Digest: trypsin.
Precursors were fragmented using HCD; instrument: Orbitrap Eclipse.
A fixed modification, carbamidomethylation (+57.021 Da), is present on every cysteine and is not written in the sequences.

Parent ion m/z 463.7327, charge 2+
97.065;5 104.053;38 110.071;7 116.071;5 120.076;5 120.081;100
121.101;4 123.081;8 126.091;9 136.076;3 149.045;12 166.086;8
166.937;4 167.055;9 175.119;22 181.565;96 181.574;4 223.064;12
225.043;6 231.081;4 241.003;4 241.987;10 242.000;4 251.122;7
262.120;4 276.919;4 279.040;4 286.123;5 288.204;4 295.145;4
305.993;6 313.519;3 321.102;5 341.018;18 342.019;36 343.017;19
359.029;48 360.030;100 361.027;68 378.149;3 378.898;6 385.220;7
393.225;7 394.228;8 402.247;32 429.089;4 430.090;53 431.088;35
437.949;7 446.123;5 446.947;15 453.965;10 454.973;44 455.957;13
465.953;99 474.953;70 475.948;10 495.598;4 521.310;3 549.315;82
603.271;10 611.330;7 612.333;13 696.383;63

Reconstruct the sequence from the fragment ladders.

Precursor m/z 463.7327 at 2+ works out to 925.451 Da neutral mass.

Here is the y series, read from the C-terminus and starting from water plus a proton (19.018):
y1 175.119: +156.101 = R
y2 288.204: +113.085 = L/I
y3 402.247: +114.043 = N
y4 549.315: +147.068 = F
y5 696.383: +147.068 = F
Step from the last y ion to MH+: 230.08 = possibly E + T

b series, read from the N-terminus, beginning at a proton (1.007):
b2 231.081: +230.074 = possibly D + D, or E + T
b3 378.149: +147.068 = F

Reading, N- to C-terminus: [230.074 Da]FFNLR (unresolved stretches are given as masses). L stands for leucine or isoleucine, which have the same mass.

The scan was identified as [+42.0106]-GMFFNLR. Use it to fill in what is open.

[+42.0106]-GM weighs 230.073, for the gap of 230.074.
Whole peptide: calculated 925.448 Da, measured 925.451.

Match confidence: 99%
Explained peaks: imm(M) = 104.053, imm(F) = 120.081, y1 = 175.119, b2 = 231.081, y2 = 288.204, b3 = 378.149, y3-NH3 = 385.220, y3 = 402.247, y4 = 549.315, y5 = 696.383